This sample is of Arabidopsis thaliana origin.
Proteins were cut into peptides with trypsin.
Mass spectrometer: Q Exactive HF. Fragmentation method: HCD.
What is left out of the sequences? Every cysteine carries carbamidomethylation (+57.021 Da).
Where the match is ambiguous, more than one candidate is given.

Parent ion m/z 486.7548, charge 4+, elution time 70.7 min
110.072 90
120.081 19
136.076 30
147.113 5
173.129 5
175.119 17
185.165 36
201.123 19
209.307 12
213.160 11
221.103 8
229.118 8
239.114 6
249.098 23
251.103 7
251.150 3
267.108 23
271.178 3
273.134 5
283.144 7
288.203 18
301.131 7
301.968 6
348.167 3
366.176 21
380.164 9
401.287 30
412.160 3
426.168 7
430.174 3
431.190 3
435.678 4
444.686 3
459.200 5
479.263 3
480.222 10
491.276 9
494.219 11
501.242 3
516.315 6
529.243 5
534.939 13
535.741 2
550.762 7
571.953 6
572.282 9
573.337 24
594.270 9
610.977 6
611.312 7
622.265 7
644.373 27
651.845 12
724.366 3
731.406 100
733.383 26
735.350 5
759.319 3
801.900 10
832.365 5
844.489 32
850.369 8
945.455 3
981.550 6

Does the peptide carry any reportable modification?
Negative.

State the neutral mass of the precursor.
1942.990 Da, the result of (m/z minus 1.00728) times 4.

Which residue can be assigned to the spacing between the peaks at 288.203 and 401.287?
Subtraction gives 113.084, which matches the residue mass of leucine or isoleucine (L/I) (113.084).

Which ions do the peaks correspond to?
y_7 at 731.406 | H immonium at 110.072 | a_2 at 185.165 | y_8 at 844.489 | y_3 at 401.287 | Y immonium at 136.076 | y_6 at 644.373 | y_13++ at 733.383 | y_5 at 573.337 | internal EH at 267.108 | internal EH-H2O at 249.098 | internal VEH at 366.176 | internal LS at 201.123 | y_2 at 288.203 | y_1 at 175.119 | y_14+++ at 534.939 | y_12++ at 651.845 | b_2 at 213.160 | y_14++ at 801.900 | y_9++ at 491.276 | internal TH-H2O at 221.103 | internal VE at 229.118 | y_16+++ isotope at 611.312 | internal HY at 301.131 | b_9++ at 550.762 | y_4 at 516.315 | y_16+++ at 610.977 | internal TH at 239.114 | y_9 at 981.550 | internal LS-CO at 173.129 | internal HY-CO at 273.134 | internal VEHY at 529.243 | internal GYTH at 459.200 | y_2-NH3 at 271.178 | y_13-H2O++ at 724.366 | internal EHY at 430.174 | b_4 at 479.263 | internal HL at 251.150 | internal EHY-H2O at 412.160 | internal VEH-H2O at 348.167 | b_8-H2O at 945.455

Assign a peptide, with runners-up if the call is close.
* IVEHYGYTHLSAGDLLR | high

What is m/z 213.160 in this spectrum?
Ion b_2 is the peak at m/z 213.160: the first 2 residues (IV), charge 1+.

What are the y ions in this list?
y1, y2, y3, y4, y5, y6, y7, y8, y9, y12, y13, y14 and y16.

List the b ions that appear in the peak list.
b2, b4 and b9.